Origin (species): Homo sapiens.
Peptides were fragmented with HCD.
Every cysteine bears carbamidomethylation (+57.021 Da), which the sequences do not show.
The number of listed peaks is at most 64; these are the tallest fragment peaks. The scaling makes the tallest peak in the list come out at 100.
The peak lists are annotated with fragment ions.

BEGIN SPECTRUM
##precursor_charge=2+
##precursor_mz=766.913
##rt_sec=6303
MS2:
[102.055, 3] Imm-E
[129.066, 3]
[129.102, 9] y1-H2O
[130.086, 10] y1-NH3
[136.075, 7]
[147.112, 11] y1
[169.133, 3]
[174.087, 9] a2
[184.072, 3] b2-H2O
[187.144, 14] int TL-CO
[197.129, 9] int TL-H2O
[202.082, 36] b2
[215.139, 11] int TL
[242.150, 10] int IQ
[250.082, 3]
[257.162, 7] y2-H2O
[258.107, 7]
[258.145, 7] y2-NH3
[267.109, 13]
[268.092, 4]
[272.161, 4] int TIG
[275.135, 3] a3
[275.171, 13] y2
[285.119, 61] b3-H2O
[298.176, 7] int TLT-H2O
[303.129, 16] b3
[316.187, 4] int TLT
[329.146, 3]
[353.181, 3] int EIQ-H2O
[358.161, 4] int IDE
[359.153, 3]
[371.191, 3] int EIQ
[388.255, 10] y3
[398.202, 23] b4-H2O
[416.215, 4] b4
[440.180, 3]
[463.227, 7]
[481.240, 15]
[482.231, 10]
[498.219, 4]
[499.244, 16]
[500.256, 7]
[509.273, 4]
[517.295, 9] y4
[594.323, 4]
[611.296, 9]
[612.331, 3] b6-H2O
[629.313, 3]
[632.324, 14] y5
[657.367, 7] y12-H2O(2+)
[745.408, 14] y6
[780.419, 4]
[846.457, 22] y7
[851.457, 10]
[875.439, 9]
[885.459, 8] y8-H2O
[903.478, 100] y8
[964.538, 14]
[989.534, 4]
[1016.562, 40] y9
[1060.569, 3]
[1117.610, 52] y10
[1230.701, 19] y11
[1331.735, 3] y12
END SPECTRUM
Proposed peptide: NSTLTIGTIDEIQK, probability 0.99
Modifications: none | Formula: C65H113N17O25 | Calculated mass: 1531.8094 Da | Explained intensity: 77%